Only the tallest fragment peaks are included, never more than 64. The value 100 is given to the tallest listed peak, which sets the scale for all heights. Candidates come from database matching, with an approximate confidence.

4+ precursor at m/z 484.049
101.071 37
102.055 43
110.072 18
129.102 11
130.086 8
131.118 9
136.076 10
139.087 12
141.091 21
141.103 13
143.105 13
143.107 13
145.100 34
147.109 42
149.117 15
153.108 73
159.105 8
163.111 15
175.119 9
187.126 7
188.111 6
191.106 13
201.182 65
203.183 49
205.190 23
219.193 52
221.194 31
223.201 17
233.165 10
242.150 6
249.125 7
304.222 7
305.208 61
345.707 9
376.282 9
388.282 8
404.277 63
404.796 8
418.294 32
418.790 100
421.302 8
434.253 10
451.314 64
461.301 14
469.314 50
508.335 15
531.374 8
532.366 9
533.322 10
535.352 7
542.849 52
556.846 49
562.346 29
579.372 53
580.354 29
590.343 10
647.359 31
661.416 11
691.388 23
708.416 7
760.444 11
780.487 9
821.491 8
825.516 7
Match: [+304.2054]-VK[+304.2054]EFLQEK[+304.2054] (99%)
Modified residues: an iTRAQ 8-plex tag on the N-terminus, an iTRAQ 8-plex tag on K2 and an iTRAQ 8-plex tag on K8 | Chemical formula: C68[13C]21H149N20[15N]3O23 | Explained intensity: 35% | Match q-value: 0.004 | Precursor neutral mass: 1932.167 Da | Residues the ladder does not order: E3-F4
Explained peaks: 101.07 is Imm-Q | 102.06 is Imm-E | 305.21 is intact tag | 345.71 is y3-H2O++ | 376.28 is a1 | 404.28 is b1 | 418.79 is b2++ | 451.31 is y1 | 556.85 is b4++ | 562.35 is y2-H2O | 580.35 is y2 | 691.39 is y3-NH3 | 708.42 is y3 | 821.49 is y4

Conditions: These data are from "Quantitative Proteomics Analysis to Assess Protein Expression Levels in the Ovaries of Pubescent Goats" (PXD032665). Sample: Capra hircus. The digesting enzyme was trypsin. Source instrument: Q Exactive HF.